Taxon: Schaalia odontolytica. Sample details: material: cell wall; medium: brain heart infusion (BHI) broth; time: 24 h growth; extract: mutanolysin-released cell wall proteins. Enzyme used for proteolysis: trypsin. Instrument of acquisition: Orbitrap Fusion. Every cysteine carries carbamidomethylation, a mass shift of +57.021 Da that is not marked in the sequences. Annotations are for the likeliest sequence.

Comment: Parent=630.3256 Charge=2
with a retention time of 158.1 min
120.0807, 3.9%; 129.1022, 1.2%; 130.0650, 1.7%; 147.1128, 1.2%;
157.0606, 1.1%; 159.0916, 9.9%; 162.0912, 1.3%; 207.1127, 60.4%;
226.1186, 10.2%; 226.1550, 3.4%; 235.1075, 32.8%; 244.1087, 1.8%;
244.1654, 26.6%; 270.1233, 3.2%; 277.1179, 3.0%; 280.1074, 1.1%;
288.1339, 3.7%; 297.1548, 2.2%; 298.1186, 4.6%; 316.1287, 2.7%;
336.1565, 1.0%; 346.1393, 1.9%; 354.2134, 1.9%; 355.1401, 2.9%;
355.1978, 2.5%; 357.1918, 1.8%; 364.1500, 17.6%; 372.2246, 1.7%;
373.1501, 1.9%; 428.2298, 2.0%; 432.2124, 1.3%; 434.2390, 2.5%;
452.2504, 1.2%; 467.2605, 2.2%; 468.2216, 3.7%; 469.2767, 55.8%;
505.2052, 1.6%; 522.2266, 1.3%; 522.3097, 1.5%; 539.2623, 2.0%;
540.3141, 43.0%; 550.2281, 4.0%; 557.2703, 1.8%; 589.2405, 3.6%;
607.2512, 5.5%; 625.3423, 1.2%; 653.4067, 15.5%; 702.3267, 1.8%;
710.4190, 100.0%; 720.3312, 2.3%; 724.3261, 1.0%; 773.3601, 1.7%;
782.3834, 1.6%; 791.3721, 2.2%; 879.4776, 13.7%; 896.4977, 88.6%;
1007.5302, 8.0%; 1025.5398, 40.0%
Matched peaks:
  147.1128 y1 +K
  244.1654 y2 +P
  372.2246 y3 +Q
  469.2767 y4 +P
  540.3141 y5 +A
  710.4190 y7 +GL
  896.4977 y8 +W
  1025.5398 y9 +E
  235.1075 b2 +SF
  364.1500 b3 +E
  550.2281 b4 +W
  607.2512 b5 +G
  720.3312 b6 +L
  791.3721 b7 +A
  129.1022 y1-H2O
  226.1550 y2-H2O
  354.2134 y3-H2O
  355.1978 y3-NH3
  452.2504 y4-NH3
  879.4776 y8-NH3
  1007.5302 y9-H2O
  346.1393 b3-H2O
  589.2405 b5-H2O
  702.3267 b6-H2O
  773.3601 b7-H2O
  207.1127 a2
  336.1565 a3
  226.1186 internal PQ
  244.1087 internal WG
  277.1179 internal FE
  288.1339 internal EW-CO
  297.1548 internal APQ
  298.1186 internal EW-H2O
  316.1287 internal EW
  355.1401 internal EWG-H2O
  357.1918 internal WGL
  373.1501 internal EWG
  428.2298 internal WGLA
  120.0807 immonium F
  159.0916 immonium W
Proposed sequence: SFEWGLAPQPK
Estimated probability: 99%
Calculated mass: 1258.6346 Da | Error: +1.6 ppm | Intensity explained: 93% | Bond coverage: 9 of 10 | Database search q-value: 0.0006 | Specificity: one end was not made by the enzyme